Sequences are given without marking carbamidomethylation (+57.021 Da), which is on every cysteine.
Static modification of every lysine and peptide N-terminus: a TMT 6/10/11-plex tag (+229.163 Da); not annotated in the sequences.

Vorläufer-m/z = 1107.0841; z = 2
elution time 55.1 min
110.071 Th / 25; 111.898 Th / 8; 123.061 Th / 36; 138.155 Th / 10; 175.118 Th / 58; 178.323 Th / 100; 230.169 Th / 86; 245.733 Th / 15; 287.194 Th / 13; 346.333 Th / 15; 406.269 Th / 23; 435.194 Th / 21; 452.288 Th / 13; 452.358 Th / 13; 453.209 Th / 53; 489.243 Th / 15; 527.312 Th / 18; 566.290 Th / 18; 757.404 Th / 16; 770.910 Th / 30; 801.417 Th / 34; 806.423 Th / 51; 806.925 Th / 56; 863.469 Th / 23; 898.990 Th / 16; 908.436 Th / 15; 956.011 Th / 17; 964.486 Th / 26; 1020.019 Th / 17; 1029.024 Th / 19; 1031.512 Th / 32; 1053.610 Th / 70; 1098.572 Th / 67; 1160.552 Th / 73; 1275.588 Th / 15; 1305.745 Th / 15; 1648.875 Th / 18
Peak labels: y1 +R (175.118), y4 +ANE (489.243), y7 +QAL (801.417), y9 +TE (1031.512), y10 +E (1160.552), y11 +D (1275.588), b1 +G (287.194), b5 (1053.610), b9++ (770.910), b10++ +A (806.423), b14++ (1020.019), a2 (406.269), parent-NH3++ (1098.572), intact tag (230.169), b10++ iso1 (806.925)
Candidates, best first:
1. GFKFDETEQALANER, probability 0.99
Mods: only the fixed ones
Molecular formula: C92[13C]8H155N23[15N]2O31
Calculated monoisotopic mass: 2212.1530 Da
Error: +0.3 ppm
Share of listed intensity explained: 56%
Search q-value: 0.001
Source protein: Probable ATP-dependent RNA helicase DDX46 (DDX46, Q7L014)
Residues: 777-791
Taxon: Homo sapiens
Neutral mass: 2212.154 Da

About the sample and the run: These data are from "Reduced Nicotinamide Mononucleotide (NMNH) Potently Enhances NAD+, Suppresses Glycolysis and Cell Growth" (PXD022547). Species: Homo sapiens. Experimental condition: material: cultured cells. Proteins were cut into peptides with trypsin. The peptide ions were fragmented by HCD; the mass spectrometer was Orbitrap Fusion Lumos.